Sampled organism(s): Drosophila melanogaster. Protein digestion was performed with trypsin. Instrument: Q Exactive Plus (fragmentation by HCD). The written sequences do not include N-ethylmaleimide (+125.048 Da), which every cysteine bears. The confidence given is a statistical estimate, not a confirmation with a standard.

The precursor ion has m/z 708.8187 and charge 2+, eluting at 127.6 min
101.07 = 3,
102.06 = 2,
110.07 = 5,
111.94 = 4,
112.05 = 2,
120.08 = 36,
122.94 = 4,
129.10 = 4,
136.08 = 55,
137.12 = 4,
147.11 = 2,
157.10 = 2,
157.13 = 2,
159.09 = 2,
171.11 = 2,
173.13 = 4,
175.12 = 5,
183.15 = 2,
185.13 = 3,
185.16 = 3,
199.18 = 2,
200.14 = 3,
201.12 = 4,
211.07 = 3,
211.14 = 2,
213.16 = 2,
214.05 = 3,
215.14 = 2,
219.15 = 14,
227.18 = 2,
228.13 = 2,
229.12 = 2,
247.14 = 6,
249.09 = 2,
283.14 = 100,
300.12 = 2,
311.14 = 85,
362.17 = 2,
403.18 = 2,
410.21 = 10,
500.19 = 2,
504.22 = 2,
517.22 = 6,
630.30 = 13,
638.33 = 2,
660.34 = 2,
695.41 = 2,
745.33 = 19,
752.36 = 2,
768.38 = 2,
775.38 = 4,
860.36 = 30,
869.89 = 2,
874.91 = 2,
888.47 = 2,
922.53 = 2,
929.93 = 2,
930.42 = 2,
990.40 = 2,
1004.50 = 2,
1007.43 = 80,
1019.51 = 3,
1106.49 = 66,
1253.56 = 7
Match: YFVFDDINCR [high]
PTMs: only the fixed ones | Monoisotopic mass: 1415.6180 Da | Precursor error: +3.4 ppm | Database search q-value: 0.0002 | Species: Drosophila melanogaster | Precursor neutral mass: 1415.623 Da | Order taken from the database: none
Assignments: y1 = 175.12 | y2 = 403.18 | y3 = 517.22 | y4 = 630.30 | y5 = 745.33 | y6 = 860.36 | y7 = 1007.43 | y7^2 = 504.22 | y8 = 1106.49 | y9 = 1253.56 | b2 = 311.14 | b3 = 410.21 | y3-NH3 = 500.19 | y7-NH3 = 990.40 | a2 = 283.14 | internal-IN-CO = 200.14 | internal-DI-CO = 201.12 | internal-FV-CO = 219.15 | internal-IN = 228.13 | internal-DI = 229.12 | internal-FV = 247.14 | internal-VFD = 362.17 | imm F = 120.08 | imm Y = 136.08